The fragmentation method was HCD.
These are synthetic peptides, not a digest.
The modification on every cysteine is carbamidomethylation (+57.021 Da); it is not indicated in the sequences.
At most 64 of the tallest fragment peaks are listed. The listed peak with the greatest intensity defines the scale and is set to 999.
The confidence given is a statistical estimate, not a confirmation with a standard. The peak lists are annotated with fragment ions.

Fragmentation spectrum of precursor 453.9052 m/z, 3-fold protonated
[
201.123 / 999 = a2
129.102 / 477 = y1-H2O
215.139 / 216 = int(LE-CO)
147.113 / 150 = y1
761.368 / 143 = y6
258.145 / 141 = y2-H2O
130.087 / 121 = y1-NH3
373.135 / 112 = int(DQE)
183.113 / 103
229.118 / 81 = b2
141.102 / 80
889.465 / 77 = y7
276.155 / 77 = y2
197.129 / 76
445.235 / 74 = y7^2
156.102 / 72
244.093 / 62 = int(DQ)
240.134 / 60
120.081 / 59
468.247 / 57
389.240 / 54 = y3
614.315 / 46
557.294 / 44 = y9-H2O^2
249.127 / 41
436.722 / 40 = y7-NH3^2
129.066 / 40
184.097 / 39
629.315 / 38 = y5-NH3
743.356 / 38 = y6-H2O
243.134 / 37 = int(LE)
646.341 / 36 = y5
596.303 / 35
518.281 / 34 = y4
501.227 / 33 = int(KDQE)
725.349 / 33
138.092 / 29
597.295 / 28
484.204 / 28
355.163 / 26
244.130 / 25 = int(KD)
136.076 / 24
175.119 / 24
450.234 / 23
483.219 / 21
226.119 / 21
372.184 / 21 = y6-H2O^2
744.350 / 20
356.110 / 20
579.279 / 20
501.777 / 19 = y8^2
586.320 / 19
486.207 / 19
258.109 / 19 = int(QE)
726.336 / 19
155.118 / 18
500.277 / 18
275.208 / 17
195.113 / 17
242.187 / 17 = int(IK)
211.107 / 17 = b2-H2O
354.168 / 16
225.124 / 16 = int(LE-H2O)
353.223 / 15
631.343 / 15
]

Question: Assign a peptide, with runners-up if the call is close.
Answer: DLEIKDQEIEK
Estimated confidence: very high

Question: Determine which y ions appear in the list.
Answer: y1, y2, y3, y4, y5, y6, y7 and y8.

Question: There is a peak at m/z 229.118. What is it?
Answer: The peak at m/z 229.118 is the ion b2, which here means the first 2 residues (DL), charge 1+.